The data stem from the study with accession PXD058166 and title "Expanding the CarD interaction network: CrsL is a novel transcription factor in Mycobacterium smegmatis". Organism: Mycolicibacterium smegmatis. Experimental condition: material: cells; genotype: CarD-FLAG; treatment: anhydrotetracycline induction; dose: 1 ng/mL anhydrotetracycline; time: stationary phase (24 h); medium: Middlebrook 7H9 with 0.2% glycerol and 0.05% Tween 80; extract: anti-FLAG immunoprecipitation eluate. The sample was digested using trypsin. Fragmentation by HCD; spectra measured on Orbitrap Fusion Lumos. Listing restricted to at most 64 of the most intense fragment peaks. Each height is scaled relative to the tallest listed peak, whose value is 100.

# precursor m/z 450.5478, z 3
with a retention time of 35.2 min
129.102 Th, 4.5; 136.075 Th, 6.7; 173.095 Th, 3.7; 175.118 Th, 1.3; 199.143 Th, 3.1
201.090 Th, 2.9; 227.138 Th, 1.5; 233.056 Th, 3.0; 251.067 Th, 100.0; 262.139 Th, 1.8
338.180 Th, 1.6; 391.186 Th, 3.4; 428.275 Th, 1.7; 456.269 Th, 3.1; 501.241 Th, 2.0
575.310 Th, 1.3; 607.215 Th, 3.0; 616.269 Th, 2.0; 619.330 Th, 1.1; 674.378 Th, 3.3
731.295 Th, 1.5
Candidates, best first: {"RWIYDDYYR": "90%"}
Elemental formula: C64H84N16O17
Theoretical neutral mass: 1348.6200 Da
Mass error: +1.1 ppm
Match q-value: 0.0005
Organism: Mycolicibacterium smegmatis
Residues whose order the peaks leave open: R1-I3
Assignments:
129.102 Th, 4.5 = none; 136.075 Th, 6.7 = imm. Y; 173.095 Th, 3.7 = none; 175.118 Th, 1.3 = y1+; 199.143 Th, 3.1 = none
201.090 Th, 2.9 = none; 227.138 Th, 1.5 = none; 233.056 Th, 3.0 = none; 251.067 Th, 100.0 = none; 262.139 Th, 1.8 = none
338.180 Th, 1.6 = y2+; 391.186 Th, 3.4 = none; 428.275 Th, 1.7 = a3+; 456.269 Th, 3.1 = b3+; 501.241 Th, 2.0 = y3+
575.310 Th, 1.3 = none; 607.215 Th, 3.0 = none; 616.269 Th, 2.0 = y4+; 619.330 Th, 1.1 = b4+; 674.378 Th, 3.3 = none
731.295 Th, 1.5 = y5+